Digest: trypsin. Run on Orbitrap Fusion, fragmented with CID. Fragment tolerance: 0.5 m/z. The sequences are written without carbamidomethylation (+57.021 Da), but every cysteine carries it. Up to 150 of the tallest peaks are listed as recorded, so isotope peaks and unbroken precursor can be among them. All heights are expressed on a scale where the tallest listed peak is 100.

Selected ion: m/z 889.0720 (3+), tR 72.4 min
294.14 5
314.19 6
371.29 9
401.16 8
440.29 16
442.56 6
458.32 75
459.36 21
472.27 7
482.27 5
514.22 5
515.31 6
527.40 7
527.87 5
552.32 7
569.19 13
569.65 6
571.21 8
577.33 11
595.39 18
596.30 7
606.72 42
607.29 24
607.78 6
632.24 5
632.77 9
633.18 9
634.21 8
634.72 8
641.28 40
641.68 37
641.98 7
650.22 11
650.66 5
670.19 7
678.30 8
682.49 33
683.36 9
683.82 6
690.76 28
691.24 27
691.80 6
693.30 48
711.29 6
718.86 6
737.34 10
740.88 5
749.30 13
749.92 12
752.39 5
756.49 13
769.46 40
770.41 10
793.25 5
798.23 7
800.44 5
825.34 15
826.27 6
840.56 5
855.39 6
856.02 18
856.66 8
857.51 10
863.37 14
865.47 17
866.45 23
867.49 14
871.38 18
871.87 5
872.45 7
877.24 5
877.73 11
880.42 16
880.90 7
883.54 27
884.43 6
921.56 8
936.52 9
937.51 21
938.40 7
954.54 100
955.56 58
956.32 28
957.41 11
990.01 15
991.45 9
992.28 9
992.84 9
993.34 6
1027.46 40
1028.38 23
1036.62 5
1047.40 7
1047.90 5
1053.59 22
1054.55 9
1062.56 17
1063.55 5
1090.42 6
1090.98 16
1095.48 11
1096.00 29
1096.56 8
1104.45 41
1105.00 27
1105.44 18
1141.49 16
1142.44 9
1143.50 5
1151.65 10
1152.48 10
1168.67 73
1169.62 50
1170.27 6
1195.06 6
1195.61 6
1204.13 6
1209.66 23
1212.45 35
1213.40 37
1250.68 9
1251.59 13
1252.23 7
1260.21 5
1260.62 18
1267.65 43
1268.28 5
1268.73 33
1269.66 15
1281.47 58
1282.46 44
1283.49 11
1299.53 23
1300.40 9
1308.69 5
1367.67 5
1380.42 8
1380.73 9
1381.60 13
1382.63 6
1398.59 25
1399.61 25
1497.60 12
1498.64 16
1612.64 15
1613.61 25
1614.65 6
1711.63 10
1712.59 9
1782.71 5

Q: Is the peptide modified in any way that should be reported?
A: Yes. To report: cyclisation to pyroglutamate on the N-terminus.

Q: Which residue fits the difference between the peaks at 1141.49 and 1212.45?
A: Taking the difference yields 70.96, in agreement with alanine (A), residue mass 71.04.

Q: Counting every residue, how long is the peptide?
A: 26 residues in total.

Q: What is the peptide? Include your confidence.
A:
  [Gln->pyro-Glu]-QGSSETDHMANASVVDVANSSHPTLK (confidence 99%)

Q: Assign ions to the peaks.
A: y4-H2O at 440.29, y4 at 458.32, y4 13C at 459.36, b5 at 472.27, b10^2+ at 514.22, y10^2+ at 527.40, b11^2+ at 571.21, y5 at 595.39, y5 13C at 596.30, b12^2+ at 606.72, b13-H2O^2+ at 641.28, b13^2+ at 650.22, b7-H2O at 670.19, y6 at 682.49, y6 13C at 683.36, y13^2+ at 683.82, b15^2+ at 749.30, y7-NH3 at 752.39, y7 at 769.46, y7 13C at 770.41, b8 at 825.34, b8 13C at 826.27, y17^2+ at 855.39, b17^2+ at 856.66, y8-H2O at 865.47, y8-NH3 at 866.45, y8-NH3 13C at 867.49, y8 at 883.54, y8 13C at 884.43, y9-H2O at 936.52, y9-NH3 at 937.51, y9 at 954.54, y9 13C at 955.56, b10 at 1027.46, b10 13C at 1028.38, y10 at 1053.59, y10 13C at 1054.55, b22-H2O^2+ at 1095.48, b22^2+ at 1104.45, b11 at 1141.49, b11 13C at 1142.44, y11-NH3 at 1151.65, y11 at 1168.67, y11 13C at 1169.62, b12 at 1212.45, y12-NH3 at 1250.68, b25^2+ at 1260.21, y12 at 1267.65, b13 at 1299.53, b13 13C at 1300.40, b14 at 1398.59, b14 13C at 1399.61, b15 at 1497.60, b16 at 1612.64, b18 at 1782.71

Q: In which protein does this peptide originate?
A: DNA/RNA-binding protein Alba-like domain-containing protein (AB1Y20_000557, A0AB34KAF1), residues 57 to 82.

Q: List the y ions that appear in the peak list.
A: y4, y5, y6, y7, y8, y9, y10, y11, y12, y13 and y17.

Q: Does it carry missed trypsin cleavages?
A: Missed sites: 0.